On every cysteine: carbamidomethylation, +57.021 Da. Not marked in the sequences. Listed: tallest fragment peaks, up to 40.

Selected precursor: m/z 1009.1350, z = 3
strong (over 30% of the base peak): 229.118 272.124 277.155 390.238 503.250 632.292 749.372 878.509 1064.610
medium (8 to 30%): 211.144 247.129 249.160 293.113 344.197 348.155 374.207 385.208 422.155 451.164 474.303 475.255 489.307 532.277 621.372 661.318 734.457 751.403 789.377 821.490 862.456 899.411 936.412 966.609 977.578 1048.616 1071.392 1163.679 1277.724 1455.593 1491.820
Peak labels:
247.129,y2
749.372,y6
862.456,y7
272.124,b3
385.208,b4
532.277,b5
661.318,b6
789.377,b7
936.412,b8
1455.593,b13
229.118,y2-H2O
348.155,int. FAE
374.207,int. PLY
422.155,int. YEE
503.250,int. PLYE
632.292,int. PLYEE
What it could be: {"AAEIFEQM[Oxidation]STSEDFAEFLTLPLYEEV": "fairly confident"}
Molecular formula: C137H201N27O48S
Intensity explained: 42%
Protein match: Malate synthase (aceB, Q0K9K7)
Protein positions: 503-528
Species: Cupriavidus necator

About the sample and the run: Species of origin: Cupriavidus necator H16. The protease here was trypsin. Spectra were recorded on Q Exactive HF using HCD fragmentation.